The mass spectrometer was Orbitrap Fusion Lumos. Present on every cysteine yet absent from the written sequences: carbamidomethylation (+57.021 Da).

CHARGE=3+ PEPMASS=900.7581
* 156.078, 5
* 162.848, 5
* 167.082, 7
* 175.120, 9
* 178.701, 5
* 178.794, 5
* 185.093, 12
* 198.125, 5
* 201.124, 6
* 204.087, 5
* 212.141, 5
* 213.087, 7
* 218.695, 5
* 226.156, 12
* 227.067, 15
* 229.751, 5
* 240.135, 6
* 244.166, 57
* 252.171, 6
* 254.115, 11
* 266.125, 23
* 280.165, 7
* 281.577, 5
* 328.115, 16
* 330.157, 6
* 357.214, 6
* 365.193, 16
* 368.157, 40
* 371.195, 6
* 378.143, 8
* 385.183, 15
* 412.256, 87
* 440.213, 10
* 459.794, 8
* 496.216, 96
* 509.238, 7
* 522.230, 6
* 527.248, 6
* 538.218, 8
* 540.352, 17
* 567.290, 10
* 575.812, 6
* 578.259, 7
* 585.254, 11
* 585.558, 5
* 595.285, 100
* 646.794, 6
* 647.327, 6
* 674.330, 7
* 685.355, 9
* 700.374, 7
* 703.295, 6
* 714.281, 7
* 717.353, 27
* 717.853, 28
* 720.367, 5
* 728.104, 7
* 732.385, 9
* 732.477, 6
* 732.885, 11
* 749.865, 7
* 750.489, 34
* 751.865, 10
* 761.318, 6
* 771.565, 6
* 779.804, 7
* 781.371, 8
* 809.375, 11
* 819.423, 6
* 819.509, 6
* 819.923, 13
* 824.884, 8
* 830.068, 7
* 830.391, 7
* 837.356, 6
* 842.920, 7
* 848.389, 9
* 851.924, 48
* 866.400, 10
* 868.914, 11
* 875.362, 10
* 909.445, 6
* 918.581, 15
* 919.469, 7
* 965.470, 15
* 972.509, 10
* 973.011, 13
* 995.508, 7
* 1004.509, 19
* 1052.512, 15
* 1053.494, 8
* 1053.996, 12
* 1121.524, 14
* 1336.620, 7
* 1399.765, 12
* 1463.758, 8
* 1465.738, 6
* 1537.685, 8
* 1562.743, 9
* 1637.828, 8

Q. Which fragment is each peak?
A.
  244.166 y2+
  412.256 y4+
  540.352 y5+
  750.489 y7+
  781.371 y14++
  824.884 y15++
  1053.494 y20++
  368.157 b3+
  496.216 b4+
  595.285 b5+
  866.400 b8+
  965.470 b9+
  1052.512 b10+
  1537.685 b15+
  226.156 y2-H2O+
  819.509 y8-H3PO4+
  918.581 y9-H3PO4+
  459.794 y9-H3PO4++
  1463.758 y14-H3PO4+
  732.385 y14-H3PO4++
  1637.828 y16-H3PO4+
  819.423 y16-H3PO4++
  1004.509 y20-H3PO4++
  213.087 b2-H2O+
  578.259 b5-NH3+
  674.330 b6-H2O+
  848.389 b8-H2O+
  1121.524 b11-H2O+
  567.290 a5+
  167.082 internal-PS-H2O
  185.093 internal-PS
  266.125 internal-HQ
  328.115 internal-PDD
  365.193 internal-HQV
  371.195 internal-VPSS
  378.143 internal-S[+79.9663]PL
  732.885 y14-H3PO4++ 13C
  1053.996 y20++ 13C

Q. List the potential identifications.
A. TEHQVPSSVSSPDDAM[+15.9949]VS[+79.9663]PLKPAPK [firm, 99%]